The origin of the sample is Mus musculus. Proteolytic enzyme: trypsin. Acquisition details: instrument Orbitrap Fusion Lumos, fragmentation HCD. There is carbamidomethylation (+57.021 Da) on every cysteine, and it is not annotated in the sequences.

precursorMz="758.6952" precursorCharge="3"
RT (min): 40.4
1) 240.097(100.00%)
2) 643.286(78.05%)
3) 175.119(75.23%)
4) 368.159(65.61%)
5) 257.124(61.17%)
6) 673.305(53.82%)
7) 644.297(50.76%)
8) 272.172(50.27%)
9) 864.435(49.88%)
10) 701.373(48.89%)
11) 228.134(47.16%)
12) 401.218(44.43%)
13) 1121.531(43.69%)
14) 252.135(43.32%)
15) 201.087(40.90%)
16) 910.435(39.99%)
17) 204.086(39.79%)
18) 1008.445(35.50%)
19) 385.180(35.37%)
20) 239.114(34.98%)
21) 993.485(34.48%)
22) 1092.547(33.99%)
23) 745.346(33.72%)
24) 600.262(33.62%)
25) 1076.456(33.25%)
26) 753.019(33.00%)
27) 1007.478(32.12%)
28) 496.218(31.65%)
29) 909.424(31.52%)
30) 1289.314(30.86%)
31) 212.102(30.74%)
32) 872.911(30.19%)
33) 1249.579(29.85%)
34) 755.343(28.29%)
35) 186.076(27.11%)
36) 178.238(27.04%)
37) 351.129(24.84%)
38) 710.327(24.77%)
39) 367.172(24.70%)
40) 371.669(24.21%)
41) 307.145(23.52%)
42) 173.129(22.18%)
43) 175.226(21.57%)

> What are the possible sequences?
QQQQQQQQQQEYHELFR (prob. 99%)

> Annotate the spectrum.
240.097 (b2-NH3), 175.119 (y1), 368.159 (b3-NH3), 257.124 (b2), 864.435 (y6), 701.373 (y5), 1121.531 (y8), 1008.445 (b8-NH3), 385.180 (b3), 239.114 (b2-H2O), 993.485 (y7), 753.019 (precursor-NH3^3), 1007.478 (b8-H2O), 496.218 (b4-NH3), 872.911 (y13-NH3^2), 1249.579 (y9), 367.172 (b3-H2O)

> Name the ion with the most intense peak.
Assignment for m/z 240.097: b2-NH3, i.e. the first 2 residues (QQ), charge 1+ after loss of ammonia.

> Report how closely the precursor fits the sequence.
Error +2.8 ppm vs. calculated m/z 758.6931.

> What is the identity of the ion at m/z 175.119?
Identity of m/z 175.119: y1 - the last residue (R), charge 1+.